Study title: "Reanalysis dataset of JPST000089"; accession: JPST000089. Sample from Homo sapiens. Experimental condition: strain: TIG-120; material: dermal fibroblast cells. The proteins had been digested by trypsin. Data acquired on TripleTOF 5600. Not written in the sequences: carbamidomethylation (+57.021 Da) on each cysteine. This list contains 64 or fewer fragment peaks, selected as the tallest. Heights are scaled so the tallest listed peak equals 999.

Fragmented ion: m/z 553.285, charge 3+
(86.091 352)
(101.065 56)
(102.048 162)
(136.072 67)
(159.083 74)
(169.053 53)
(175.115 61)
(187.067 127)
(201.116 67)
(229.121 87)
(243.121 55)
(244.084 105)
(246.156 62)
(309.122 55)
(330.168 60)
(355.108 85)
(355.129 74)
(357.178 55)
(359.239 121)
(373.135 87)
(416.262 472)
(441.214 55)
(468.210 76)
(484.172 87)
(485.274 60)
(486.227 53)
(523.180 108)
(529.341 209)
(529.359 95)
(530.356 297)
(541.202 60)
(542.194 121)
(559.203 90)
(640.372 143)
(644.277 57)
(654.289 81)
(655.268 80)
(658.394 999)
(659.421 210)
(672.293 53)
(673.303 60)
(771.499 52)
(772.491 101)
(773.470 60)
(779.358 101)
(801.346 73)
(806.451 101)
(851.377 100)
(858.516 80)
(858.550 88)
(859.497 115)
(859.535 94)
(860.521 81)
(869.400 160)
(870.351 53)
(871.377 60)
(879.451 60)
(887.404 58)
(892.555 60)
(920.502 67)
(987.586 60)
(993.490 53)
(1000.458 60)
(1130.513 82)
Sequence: EGEGEGLQSLEIGIAR
ID confidence: firm
Molecular formula: C69H116N20O27 | Theoretical neutral mass: 1656.8319 Da | Share of listed intensity explained: 39% | Bond coverage: 9 of 15 | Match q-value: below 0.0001 | Source protein: Protein AHNAK2 (AHNAK2, Q8IVF2) | Location: 449-464 | Organism: Homo sapiens | Neutral mass: 1656.833 Da
Peak labels: 246.156 -> y2, 359.239 -> y3, 416.262 -> y4, 529.341 -> y5, 658.394 -> y6, 858.516 -> y8, 373.135 -> b4, 559.203 -> b6, 672.293 -> b7, 1000.458 -> b10, 640.372 -> y6-H2O, 485.274 -> y9-NH3++, 355.129 -> b4-H2O, 484.172 -> b5-H2O, 870.351 -> b9-NH3, 330.168 -> internal SLE, 357.178 -> internal GEGL